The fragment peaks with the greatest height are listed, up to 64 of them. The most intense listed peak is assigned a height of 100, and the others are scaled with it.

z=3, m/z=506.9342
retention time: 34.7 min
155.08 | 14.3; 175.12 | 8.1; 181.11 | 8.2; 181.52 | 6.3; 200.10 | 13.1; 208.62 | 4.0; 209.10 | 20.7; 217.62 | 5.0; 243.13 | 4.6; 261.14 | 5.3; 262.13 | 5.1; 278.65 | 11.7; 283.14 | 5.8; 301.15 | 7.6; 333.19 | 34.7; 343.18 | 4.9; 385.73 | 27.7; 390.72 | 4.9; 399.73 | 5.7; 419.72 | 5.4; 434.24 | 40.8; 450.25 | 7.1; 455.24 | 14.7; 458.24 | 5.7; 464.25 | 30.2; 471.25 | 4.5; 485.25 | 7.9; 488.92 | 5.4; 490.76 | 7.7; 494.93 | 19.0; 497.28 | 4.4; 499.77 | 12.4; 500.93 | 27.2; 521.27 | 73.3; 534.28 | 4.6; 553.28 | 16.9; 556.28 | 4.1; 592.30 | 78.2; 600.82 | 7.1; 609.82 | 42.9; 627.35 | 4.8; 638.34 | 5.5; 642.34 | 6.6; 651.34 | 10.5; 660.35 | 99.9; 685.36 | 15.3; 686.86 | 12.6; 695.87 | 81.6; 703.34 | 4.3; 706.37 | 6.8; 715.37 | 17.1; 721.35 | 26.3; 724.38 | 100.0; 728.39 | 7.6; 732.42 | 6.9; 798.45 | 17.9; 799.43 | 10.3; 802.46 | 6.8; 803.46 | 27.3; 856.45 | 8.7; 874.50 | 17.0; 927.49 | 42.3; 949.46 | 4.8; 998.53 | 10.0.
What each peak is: [(175.12, "y1"), (200.10, "b3"), (208.62, "y4-H2O²⁺"), (217.62, "y4²⁺"), (261.14, "y5²⁺"), (283.14, "b4-H2O"), (301.15, "b4"), (333.19, "y3"), (343.18, "b7²⁺"), (390.72, "b8-H2O²⁺"), (399.73, "b8²⁺"), (434.24, "y4"), (455.24, "b9-H2O²⁺"), (464.25, "b9²⁺"), (490.76, "b10-H2O²⁺"), (499.77, "b10²⁺"), (500.93, "p-H2O³⁺"), (521.27, "y5"), (534.28, "b11-H2O²⁺"), (553.28, "y10²⁺"), (592.30, "y6"), (600.82, "y11-H2O²⁺"), (609.82, "y11²⁺"), (651.34, "y12-H2O²⁺"), (660.35, "y12²⁺"), (685.36, "b7"), (686.86, "y13-H2O²⁺"), (695.87, "y13²⁺"), (703.34, "y7-H2O"), (715.37, "y14-H2O²⁺"), (721.35, "y7"), (724.38, "y14²⁺"), (798.45, "b8"), (927.49, "b9"), (949.46, "y9"), (998.53, "b10")]
Proposed peptide: AGATIRDLEASTGTR (99%)
Modified residues: none
Error: +0.6 ppm
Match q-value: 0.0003

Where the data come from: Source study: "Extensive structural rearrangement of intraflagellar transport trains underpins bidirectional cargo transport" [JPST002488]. The biological source of the sample is Chlamydomonas reinhardtii. For digestion, trypsin was used. Run on Orbitrap Eclipse.